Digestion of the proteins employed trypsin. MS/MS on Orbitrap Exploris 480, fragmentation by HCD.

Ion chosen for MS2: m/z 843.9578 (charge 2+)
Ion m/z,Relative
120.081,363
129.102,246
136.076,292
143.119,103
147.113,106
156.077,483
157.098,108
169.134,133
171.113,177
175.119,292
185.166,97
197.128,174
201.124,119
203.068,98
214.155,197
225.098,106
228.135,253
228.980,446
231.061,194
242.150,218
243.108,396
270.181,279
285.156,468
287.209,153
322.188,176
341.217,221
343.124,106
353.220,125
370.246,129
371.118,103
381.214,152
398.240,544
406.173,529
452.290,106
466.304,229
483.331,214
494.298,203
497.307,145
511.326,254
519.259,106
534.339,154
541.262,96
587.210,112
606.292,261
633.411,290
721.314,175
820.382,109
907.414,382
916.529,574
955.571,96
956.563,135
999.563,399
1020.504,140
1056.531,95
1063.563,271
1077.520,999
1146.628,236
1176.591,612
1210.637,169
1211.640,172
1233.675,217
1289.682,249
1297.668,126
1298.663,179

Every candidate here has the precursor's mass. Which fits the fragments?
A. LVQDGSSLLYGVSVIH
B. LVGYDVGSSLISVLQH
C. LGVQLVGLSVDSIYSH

Choice C, LGVQLVGLSVDSIYSH. b and y ions matched: 2 for A, 2 for B and 16 for C.

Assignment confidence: 0.99
What each peak is: 156.077 y1 | 243.108 y2 | 406.173 y3 | 519.259 y4 | 606.292 y5 | 721.314 y6 | 820.382 y7 | 907.414 y8 | 1020.504 y9 | 1077.520 y10 | 1176.591 y11 | 1289.682 y12 | 171.113 b2 | 270.181 b3 | 398.240 b4 | 511.326 b5 | 225.098 y2-H2O | 381.214 b4-NH3 | 494.298 b5-NH3 | 143.119 a2 | 370.246 a4 | 483.331 a5 | 129.102 internal-GV-CO | 157.098 internal-GV | 201.124 internal-LS | 203.068 internal-DS | 214.155 internal-QL-CO | 228.135 internal-VQ | 242.150 internal-QL | 285.156 internal-GVQ | 341.217 internal-VQL | 136.076 Imm-Y